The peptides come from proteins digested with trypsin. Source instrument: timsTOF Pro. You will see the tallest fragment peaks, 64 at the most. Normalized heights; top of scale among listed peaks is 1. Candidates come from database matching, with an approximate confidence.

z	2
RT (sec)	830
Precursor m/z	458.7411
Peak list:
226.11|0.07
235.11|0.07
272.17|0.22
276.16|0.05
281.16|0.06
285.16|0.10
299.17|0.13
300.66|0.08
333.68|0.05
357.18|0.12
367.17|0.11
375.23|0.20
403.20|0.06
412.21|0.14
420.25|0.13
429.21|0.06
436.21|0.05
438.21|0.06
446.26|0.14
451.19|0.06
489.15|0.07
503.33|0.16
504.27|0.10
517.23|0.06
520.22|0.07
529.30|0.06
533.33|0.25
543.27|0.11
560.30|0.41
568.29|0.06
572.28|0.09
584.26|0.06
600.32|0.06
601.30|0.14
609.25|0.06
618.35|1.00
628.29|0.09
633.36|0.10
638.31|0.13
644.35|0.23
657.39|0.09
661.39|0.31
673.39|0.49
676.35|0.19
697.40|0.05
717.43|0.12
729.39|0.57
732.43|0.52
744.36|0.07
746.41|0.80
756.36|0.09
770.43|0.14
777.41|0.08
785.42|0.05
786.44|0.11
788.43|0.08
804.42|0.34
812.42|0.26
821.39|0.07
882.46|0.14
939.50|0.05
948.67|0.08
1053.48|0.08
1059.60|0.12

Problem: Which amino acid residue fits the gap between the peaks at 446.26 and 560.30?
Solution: The two peaks differ by 114.04; this matches asparagine (N), residue mass 114.04.

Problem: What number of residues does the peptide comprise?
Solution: Length: 8 residues.

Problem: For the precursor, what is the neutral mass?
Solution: Evaluating 2 × (m/z − 1.00728) gives 915.468 Da.

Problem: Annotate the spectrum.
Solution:
- y2, 276.16
- y3, 375.23
- y4, 446.26
- y5, 560.30
- y6, 673.39
- b3, 357.18
- y5-NH3, 543.27
- y7-NH3, 785.42

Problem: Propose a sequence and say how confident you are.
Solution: NEINAVEK (99%)

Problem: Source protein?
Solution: MFS transporter, PAT family, beta-lactamase induction signal transducer AmpG (SAMN05444388_106143, A0A1M5Q0I9), residues 197 to 204.